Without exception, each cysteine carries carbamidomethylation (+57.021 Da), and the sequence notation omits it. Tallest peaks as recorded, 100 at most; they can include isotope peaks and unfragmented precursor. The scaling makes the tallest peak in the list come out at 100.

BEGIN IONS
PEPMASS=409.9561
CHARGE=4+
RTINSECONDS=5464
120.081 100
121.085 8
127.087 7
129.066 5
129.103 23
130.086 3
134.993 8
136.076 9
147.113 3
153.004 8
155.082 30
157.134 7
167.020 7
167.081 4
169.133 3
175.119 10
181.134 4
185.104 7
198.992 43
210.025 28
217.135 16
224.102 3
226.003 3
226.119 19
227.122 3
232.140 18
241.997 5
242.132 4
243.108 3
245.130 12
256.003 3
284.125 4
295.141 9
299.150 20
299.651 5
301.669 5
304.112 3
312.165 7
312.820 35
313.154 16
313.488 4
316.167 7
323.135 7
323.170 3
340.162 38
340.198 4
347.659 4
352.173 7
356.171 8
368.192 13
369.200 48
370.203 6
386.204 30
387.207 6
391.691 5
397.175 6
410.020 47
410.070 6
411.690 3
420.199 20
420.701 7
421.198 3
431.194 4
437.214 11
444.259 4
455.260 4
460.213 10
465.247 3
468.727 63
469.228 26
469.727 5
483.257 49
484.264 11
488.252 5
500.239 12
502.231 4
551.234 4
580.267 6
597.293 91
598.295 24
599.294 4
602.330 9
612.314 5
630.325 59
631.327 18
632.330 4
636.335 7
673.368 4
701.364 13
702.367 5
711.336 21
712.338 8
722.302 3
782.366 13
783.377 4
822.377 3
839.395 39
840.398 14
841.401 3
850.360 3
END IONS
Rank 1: KAGEPFAPGANPMHGR
Probability correct: 99%
PTMs: none; Chemical formula: C71H109N23O20S; Monoisotopic mass: 1635.7940 Da; Matched intensity: 78%; Bond coverage: 12 of 15; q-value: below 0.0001; From protein: Formate acetyltransferase (pflB, Q99WZ7); Position in protein: 619-634; Organism: Staphylococcus aureus
Peak annotations: 120.081 is b3-H2O++ | 127.087 is internal PG-CO | 129.066 is internal AG | 155.082 is internal PG | 175.119 is y1+ | 185.104 is y3++ | 217.135 is internal PF-CO | 226.119 is internal APG | 227.122 is internal APG iso1 | 232.140 is y2+ | 242.132 is b5++ | 243.108 is internal GAN | 245.130 is internal PF | 284.125 is internal GEP | 299.150 is y5++ | 299.651 is y5++ iso1 | 312.820 is y9+++ | 313.154 is y9+++ iso1 | 313.488 is y9+++ iso2 | 316.167 is internal PFA | 340.162 is internal PGAN | 347.659 is y6-NH3++ | 352.173 is y3-NH3+ | 356.171 is y6++ | 368.192 is b4-H2O+ | 369.200 is y3+ | 370.203 is y3+ iso1 | 386.204 is b4+ | 387.207 is b4+ iso1 | 391.691 is y7++ | 411.690 is y8-NH3++ | 420.199 is y8++ | 420.701 is y8++ iso1 | 421.198 is y8++ iso2 | 431.194 is internal GEPF | 437.214 is internal PGANP | 455.260 is a5+ | 460.213 is y9-NH3++ | 465.247 is b5-H2O+ | 468.727 is y9++ | 469.228 is y9++ iso1 | 469.727 is y9++ iso2 | 483.257 is b5+ | 484.264 is b5+ iso1 | 500.239 is y4+ | 580.267 is y5-NH3+ | 597.293 is y5+ | 598.295 is y5+ iso1 | 599.294 is y5+ iso2 | 602.330 is a6+ | 612.314 is b6-H2O+ | 630.325 is b6+ | 631.327 is b6+ iso1 | 632.330 is b6+ iso2 | 673.368 is a7+ | 701.364 is b7+ | 702.367 is b7+ iso1 | 711.336 is y6+ | 712.338 is y6+ iso1 | 782.366 is y7+ | 839.395 is y8+ | 840.398 is y8+ iso1 | 841.401 is y8+ iso2

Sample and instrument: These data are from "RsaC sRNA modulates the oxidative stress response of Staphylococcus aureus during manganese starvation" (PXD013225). The origin of the sample is Staphylococcus aureus. The study examines how the atypical small RNA RsaC of Staphylococcus aureus controls the oxidative stress response, manganese import and nutritional immunity. Label-free proteomics compared cytoplasmic proteins of tested strains grown for 6 h in BHI or in manganese-depleted (chelex-treated) BHI with or without added MnCl2. Conditions of this sample: material: cytoplasmic proteins; method: label-free nanoLC-MS/MS. Protease: trypsin.